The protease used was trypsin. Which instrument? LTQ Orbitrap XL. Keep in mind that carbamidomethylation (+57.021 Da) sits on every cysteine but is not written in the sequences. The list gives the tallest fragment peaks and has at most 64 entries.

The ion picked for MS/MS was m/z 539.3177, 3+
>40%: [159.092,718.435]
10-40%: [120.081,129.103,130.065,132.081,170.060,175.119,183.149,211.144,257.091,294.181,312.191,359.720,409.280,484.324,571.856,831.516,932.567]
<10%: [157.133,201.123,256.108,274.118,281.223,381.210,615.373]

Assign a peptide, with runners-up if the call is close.
WSLSPLTLPHPLVR
P(correct): 0.99

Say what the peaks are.
159.092 immonium W | 175.119 y(1) | 183.149 PL-CO internal | 201.123 SL internal | 211.144 PL internal | 256.108 b(2)-H2O | 274.118 b(2) | 294.181 PLT-H2O internal | 312.191 PLT internal | 359.720 y(6)++ | 484.324 y(4) | 571.856 y(10)++ | 615.373 y(11)++ | 718.435 y(6) | 831.516 y(7) | 932.567 y(8)

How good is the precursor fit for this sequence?
By calculation the m/z is 539.3155, which means an error of +4.1 ppm.

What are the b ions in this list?
b2.

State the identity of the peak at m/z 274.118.
Peak at m/z 274.118, assigned b(2): the first 2 residues (WS), charge 1+.